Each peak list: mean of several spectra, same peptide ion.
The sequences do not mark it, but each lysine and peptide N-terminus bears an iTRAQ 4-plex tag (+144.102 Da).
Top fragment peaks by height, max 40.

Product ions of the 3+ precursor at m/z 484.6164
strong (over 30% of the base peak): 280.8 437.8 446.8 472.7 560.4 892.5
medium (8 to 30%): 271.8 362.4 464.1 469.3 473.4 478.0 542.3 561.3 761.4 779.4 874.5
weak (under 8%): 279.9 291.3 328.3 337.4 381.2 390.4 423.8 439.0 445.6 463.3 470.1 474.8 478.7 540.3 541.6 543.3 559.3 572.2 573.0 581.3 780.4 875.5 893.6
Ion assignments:
y4²⁺ 280.8
y1 291.3
y5²⁺ 337.4
y2 362.4
b6-H2O²⁺ 381.2
b6²⁺ 390.4
b7-H2O²⁺ 437.8
b7²⁺ 446.8
y3 463.3
y4-H2O 542.3
y4-H2O M+1 543.3
y4 560.4
y4 M+1 561.3
b10²⁺ 581.3
b6-H2O 761.4
b6 779.4
b6 M+1 780.4
b7-H2O 874.5
b7-H2O M+1 875.5
b7 892.5
b7 M+1 893.6
Peptide call: YLEAGTLPTAK
Estimated confidence: almost certain
Modified residues: only the fixed ones; Chemical formula: C61[13C]6H110N14[15N]2O19; Calculated mass: 1450.8275 Da; Share of listed intensity explained: 72%; Stretches of unproven order: Y1-T6

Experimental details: Sample: Arabidopsis thaliana. Fragmentation method: CID. The fragment scans are low resolution (about ±0.5 m/z).